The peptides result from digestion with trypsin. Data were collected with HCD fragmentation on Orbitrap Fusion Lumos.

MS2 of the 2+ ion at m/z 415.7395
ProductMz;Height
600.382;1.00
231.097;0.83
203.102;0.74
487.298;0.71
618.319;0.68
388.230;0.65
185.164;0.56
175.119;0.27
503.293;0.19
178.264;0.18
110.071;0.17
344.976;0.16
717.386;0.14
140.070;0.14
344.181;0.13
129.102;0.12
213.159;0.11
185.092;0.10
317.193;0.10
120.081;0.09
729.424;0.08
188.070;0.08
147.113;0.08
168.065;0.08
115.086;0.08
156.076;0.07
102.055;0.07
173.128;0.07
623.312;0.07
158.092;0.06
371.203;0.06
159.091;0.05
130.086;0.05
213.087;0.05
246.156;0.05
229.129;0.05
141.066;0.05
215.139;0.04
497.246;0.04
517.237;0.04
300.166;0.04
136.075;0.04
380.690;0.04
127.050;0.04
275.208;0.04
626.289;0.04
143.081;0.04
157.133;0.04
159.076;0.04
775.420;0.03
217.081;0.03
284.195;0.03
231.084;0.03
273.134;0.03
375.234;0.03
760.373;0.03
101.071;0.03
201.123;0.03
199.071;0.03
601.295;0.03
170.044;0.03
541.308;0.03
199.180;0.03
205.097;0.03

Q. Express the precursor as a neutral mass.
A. 829.464 Da [(m/z − 1.00728) × 2].

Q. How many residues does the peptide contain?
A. The peptide has 8 residues.

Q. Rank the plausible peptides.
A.
- TELVAAAR (prob. 99%)

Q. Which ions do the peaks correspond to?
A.
- y(1), 175.119
- y(2), 246.156
- y(3), 317.193
- y(4), 388.230
- y(5), 487.298
- y(6), 600.382
- y(7), 729.424
- b(2), 231.097
- b(3), 344.181
- y(1)-NH3, 158.092
- y(2)-NH3, 229.129
- y(3)-NH3, 300.166
- y(4)-NH3, 371.203
- b(2)-H2O, 213.087
- a(2), 203.102
- AA-CO internal, 115.086
- AA internal, 143.081
- LV-CO internal, 185.164
- LV internal, 213.159
- LVA internal, 284.195
- immonium E, 102.055

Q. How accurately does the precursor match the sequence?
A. Against the calculated m/z of 415.7402, the error is -1.6 ppm.

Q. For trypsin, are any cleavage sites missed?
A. None.

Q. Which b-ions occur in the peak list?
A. b2 and b3.